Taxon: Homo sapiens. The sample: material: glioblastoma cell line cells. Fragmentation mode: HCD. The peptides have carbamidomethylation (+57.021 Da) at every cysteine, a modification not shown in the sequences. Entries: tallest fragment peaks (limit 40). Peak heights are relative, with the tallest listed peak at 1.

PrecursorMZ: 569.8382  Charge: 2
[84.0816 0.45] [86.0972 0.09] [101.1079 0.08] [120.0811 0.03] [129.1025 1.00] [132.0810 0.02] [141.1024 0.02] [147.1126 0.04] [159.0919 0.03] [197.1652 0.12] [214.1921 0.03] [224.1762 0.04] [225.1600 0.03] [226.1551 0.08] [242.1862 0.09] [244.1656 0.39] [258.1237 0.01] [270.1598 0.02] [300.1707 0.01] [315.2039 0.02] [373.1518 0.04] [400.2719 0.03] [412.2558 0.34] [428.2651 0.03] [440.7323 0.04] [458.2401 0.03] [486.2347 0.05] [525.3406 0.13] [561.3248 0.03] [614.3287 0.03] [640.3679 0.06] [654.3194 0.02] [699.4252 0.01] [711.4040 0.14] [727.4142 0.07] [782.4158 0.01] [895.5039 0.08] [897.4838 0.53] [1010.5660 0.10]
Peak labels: y1 (147.1126); y2 (244.1656); y3 (315.2039); y4 (412.2558); y5 (525.3406); y6 (640.3679); y7 (711.4040); y8 (897.4838); y9 (1010.5660); b2 (242.1862); b3 (428.2651); b5 (614.3287); b6 (727.4142); b8 (895.5039); y1-H2O (129.1025); y2-H2O (226.1551); y8-NH3^2 (440.7323); b2-H2O (224.1762); b2-NH3 (225.1600); a1 (101.1079); a2 (214.1921); a3 (400.2719); parent-NH3^2 (561.3248); internal-WA (258.1237); internal-IW (300.1707); internal-WAD (373.1518); internal-IWAD (486.2347); immonium K-NH3 (84.0816); immonium L/I (86.0972); immonium W (159.0919)
Interpretation: KIWADIPAPK
Reliability: near certain
Mods: none; Molecular formula: C55H87N13O13; Calculated mass: 1137.6546 Da; Mass error: +6.3 ppm; Share of listed intensity explained: 93%; Bonds covered: 9 of 9; Taxon: Homo sapiens; Stretches of unproven order: none